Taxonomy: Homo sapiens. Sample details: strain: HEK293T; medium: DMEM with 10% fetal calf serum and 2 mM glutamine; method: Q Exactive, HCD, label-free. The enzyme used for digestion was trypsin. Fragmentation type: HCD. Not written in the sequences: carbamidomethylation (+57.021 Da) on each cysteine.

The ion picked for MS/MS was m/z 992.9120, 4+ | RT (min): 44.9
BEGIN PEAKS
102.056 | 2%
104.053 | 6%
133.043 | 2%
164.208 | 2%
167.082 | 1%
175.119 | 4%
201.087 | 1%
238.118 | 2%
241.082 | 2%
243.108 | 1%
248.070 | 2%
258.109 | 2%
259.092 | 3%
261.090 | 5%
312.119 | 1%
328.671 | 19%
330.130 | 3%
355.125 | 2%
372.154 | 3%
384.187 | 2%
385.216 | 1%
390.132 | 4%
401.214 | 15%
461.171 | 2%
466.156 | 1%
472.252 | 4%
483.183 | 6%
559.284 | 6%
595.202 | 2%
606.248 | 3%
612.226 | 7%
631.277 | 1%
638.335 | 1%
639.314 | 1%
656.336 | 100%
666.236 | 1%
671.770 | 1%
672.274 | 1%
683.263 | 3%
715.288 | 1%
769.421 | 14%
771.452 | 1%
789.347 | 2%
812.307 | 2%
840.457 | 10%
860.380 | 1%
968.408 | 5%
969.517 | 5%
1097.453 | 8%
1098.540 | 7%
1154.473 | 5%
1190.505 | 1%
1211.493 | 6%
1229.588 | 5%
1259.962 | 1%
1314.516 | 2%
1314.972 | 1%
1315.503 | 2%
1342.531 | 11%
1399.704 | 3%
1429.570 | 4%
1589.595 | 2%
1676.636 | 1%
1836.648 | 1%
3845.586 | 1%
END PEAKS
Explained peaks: 175.12 is y1; 401.21 is y3; 472.25 is y4; 559.28 is y5; 656.34 is y6; 328.67 is y6 2+; 769.42 is y7; 385.22 is y7 2+; 840.46 is y8; 1098.54 is y10; 1229.59 is y11; 241.08 is b2; 355.13 is b3; 483.18 is b4; 612.23 is b5; 683.26 is b6; 812.31 is b7; 968.41 is b8; 1097.45 is b9; 1154.47 is b10; 1211.49 is b11; 606.25 is b11 2+; 1342.53 is b12; 671.77 is b12 2+; 1429.57 is b13; 715.29 is b13 2+; 1589.60 is b14; 1676.64 is b15; 1836.65 is b16; 384.19 is y3-NH3; 639.31 is y6-NH3; 466.16 is b4-NH3; 595.20 is b5-NH3; 666.24 is b6-NH3; 201.09 is internal EA; 243.11 is internal NQ; 248.07 is internal SC; 258.11 is internal QE; 259.09 is internal EE; 261.09 is internal ME; 312.12 is internal EAE-H2O; 330.13 is internal EAE; 372.15 is internal ENQ; 390.13 is internal MEE; 461.17 is internal MEEA; 102.06 is immonium E; 104.05 is immonium M; 133.04 is immonium C(cam); 672.27 is b12 2+ isotope
Proposed peptide: (-17.03)-QENQEAEREGGMSCSCSSGSGEASAGLMEEALPSAPER
Probability correct: 99%
Could also be: -
Molecular formula: C154H246N48O67S4
Precursor mass error: -0.3 ppm
Backbone bonds with an ion: 24 of 37
Protein: Prolyl hydroxylase EGLN2 (EGLN2, Q96KS0)
Residues: 139-176
Species: Homo sapiens
Measured neutral mass: 3967.619 Da
Order taken from the database: Q1-E2, S17-L27, P36-E37